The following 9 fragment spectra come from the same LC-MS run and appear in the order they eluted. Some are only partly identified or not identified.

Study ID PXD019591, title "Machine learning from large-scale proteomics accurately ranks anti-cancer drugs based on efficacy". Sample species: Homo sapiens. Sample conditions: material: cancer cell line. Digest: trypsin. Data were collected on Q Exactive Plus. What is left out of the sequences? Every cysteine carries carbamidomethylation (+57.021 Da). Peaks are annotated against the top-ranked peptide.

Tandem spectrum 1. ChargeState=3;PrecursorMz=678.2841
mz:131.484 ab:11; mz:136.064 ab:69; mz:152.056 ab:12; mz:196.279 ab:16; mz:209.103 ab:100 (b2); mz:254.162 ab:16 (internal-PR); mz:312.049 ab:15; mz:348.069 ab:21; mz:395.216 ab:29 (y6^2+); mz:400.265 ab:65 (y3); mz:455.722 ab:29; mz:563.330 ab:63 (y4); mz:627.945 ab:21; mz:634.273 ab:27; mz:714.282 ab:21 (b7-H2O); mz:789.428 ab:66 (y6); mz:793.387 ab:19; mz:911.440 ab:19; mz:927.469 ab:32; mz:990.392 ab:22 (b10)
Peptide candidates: {"HAYEGSSSGNSS[+79.9663]PEYPRK": "more likely than not", "HAYEGSSSGNS[+79.9663]SPEYPRK": "less likely"}

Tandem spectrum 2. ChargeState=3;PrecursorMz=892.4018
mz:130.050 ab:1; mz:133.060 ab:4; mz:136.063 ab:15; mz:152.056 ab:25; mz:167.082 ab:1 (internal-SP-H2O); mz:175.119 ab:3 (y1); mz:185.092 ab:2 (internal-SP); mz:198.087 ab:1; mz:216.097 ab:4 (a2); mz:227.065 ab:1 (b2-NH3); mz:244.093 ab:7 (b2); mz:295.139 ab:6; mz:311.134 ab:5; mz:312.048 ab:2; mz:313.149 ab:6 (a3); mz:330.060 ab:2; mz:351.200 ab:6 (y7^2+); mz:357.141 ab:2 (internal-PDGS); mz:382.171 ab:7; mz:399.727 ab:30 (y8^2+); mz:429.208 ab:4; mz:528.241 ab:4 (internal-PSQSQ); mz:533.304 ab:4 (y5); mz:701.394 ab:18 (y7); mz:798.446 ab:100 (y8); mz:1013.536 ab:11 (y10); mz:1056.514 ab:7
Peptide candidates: {"DQPDGSSLSPAQS[+79.9663]PSQSQPPAASSLR": "less likely", "DQPDGSSLS[+79.9663]PAQSPSQSQPPAASSLR": "less likely", "DQPDGSSLSPAQSPS[+79.9663]QSQPPAASSLR": "less likely"}

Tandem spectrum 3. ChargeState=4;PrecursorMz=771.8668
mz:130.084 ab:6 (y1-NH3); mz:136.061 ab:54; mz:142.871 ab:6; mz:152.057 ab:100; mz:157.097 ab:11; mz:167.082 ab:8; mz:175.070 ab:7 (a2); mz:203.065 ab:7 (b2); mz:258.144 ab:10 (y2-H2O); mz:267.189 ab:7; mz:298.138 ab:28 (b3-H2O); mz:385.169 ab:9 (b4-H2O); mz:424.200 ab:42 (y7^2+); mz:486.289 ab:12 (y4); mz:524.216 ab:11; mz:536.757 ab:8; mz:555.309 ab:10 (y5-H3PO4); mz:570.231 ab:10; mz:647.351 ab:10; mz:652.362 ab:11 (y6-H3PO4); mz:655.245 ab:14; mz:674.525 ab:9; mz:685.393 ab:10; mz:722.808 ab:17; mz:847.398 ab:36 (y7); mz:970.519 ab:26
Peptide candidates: {"DSISAVSSEKVSPSKSPSLS[+79.9663]PSPPS[+79.9663]PLEK": "less likely", "DSISAVSSEKVS[+79.9663]PSKSPSLSPSPPS[+79.9663]PLEK": "less likely", "DSISAVSSEKVSPSKS[+79.9663]PSLSPSPPS[+79.9663]PLEK": "less likely"}

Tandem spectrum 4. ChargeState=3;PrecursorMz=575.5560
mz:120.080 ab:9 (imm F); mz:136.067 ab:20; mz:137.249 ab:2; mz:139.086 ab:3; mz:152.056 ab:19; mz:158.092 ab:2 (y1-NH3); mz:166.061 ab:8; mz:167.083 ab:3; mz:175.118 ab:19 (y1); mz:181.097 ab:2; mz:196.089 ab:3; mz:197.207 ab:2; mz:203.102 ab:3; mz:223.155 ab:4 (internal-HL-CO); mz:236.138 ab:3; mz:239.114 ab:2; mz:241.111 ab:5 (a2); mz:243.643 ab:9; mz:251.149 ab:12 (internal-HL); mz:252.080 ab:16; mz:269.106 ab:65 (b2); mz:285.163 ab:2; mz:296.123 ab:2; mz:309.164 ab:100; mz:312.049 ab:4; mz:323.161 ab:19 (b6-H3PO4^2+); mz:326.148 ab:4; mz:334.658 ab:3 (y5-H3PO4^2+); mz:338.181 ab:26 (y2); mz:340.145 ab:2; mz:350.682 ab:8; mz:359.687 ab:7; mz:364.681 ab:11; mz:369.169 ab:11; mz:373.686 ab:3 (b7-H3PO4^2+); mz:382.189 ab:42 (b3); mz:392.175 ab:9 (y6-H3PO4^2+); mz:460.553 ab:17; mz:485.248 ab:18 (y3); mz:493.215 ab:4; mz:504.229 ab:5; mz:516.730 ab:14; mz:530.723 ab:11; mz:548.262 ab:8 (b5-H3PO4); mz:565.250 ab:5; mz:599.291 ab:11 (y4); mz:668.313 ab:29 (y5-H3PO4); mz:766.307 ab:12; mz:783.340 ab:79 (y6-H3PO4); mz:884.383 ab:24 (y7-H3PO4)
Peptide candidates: {"MHLPS[+79.9663]PTDS[+79.9663]NFYR": "almost certain"}

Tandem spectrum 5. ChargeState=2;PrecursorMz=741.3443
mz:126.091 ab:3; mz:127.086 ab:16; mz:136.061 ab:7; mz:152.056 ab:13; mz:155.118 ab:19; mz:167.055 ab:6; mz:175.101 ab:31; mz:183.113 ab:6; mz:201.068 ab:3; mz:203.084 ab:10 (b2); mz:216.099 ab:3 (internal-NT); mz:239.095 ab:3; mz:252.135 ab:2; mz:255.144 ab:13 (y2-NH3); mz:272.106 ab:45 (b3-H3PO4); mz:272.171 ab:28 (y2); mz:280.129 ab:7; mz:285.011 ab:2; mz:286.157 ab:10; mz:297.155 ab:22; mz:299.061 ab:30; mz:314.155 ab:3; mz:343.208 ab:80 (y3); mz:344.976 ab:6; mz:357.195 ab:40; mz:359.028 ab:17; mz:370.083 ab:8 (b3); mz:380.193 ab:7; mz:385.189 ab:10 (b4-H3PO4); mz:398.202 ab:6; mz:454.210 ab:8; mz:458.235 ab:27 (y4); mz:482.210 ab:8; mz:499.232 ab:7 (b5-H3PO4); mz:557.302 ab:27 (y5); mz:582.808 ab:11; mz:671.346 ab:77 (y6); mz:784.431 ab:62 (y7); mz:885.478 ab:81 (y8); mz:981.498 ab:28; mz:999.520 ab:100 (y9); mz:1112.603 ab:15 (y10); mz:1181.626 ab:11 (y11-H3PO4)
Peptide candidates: {"AMS[+79.9663]LNTLNVDAPR": "almost certain"}

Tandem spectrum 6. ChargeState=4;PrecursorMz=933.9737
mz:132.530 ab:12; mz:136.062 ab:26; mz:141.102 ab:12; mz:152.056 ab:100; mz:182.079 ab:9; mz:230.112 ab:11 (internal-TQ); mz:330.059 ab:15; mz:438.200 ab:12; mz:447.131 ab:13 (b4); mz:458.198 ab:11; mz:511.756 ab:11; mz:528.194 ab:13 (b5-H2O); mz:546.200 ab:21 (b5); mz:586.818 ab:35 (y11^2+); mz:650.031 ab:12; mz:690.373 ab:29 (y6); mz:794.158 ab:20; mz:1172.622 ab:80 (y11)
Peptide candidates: {"TDDDVIGQAPAEAS[+79.9663]PPPIAPKPVTIPASQVSTQNLK": "about even", "TDDDVIGQAPAEASPPPIAPKPVT[+79.9663]IPASQVSTQNLK": "less likely"}

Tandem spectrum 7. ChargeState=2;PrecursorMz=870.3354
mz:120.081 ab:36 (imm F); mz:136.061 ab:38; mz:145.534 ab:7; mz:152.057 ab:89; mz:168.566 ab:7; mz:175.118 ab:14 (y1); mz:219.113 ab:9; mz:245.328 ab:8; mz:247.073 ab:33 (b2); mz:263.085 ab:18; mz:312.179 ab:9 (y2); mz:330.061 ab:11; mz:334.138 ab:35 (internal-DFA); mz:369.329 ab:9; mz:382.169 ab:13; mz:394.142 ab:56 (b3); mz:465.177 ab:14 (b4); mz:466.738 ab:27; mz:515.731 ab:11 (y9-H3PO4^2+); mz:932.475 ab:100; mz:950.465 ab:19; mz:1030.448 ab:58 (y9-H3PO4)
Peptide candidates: {"MDFAFPGS[+79.9663]TNS[+79.9663]LHR": "about even", "MDFAFPGS[+79.9663]T[+79.9663]NSLHR": "less likely", "MDFAFPGST[+79.9663]NS[+79.9663]LHR": "less likely"}

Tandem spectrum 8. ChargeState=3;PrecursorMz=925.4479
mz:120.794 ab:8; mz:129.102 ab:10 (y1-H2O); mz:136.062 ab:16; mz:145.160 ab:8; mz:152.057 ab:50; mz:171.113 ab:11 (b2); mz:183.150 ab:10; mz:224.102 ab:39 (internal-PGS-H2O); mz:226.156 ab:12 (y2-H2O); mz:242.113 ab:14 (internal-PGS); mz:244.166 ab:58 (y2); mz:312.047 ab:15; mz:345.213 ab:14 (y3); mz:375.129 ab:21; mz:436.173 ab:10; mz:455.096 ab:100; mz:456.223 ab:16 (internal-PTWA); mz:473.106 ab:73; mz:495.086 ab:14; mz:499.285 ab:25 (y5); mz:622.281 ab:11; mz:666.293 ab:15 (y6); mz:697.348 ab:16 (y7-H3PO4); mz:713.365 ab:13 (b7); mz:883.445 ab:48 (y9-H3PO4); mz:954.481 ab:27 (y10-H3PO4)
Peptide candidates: {"AVPTWASVQVVDDPGSLASVES[+79.9663]PGTPK": "highly likely"}

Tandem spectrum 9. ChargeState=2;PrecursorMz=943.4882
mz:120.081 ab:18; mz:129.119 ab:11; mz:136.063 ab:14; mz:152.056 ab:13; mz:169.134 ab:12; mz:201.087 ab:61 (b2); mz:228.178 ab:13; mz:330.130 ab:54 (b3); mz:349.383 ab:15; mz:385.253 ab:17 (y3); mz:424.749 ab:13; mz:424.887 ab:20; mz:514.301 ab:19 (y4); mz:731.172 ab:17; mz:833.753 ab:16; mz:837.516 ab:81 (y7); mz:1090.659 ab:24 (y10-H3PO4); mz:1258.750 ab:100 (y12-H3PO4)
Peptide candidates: {"AEELSPAALS[+79.9663]PLLEPIR": "highly likely"}